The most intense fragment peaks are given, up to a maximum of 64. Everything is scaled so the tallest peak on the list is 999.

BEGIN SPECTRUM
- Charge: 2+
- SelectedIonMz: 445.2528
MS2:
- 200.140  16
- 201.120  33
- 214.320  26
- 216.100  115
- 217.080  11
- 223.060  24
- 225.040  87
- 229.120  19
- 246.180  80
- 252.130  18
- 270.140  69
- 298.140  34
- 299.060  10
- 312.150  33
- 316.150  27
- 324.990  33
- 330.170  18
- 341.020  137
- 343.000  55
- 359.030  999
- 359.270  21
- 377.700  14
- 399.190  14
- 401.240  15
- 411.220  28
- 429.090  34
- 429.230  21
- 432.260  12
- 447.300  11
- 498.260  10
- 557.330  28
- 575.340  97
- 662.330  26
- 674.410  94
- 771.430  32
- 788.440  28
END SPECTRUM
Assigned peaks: 246.180 = y_2 +VK | 359.270 = y_3 +L | 575.340 = y_5 +ES | 674.410 = y_6 +V | 788.440 = y_7 +N | 216.100 = b_2 +TN | 557.330 = y_5-H2O | 771.430 = y_7-NH3 | 298.140 = b_3-NH3 | 316.150 = int VES
Sequence: TNVESLVK [very strong, 99%]
PTMs: none
Calculated mass: 888.4916 Da
Error: -0.7 ppm
Share of listed intensity explained: 24%
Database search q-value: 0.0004
Protein: Protein disulfide-isomerase A3 (Pdia3, P11598)
Position in protein: 187-194
Cleavage: one end was not made by the enzyme
Residues whose order the peaks leave open: E4-S5, V7-K8

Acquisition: The material is from Rattus norvegicus. For digestion, trypsin was used. Analysis was carried out on Q Exactive HF-X.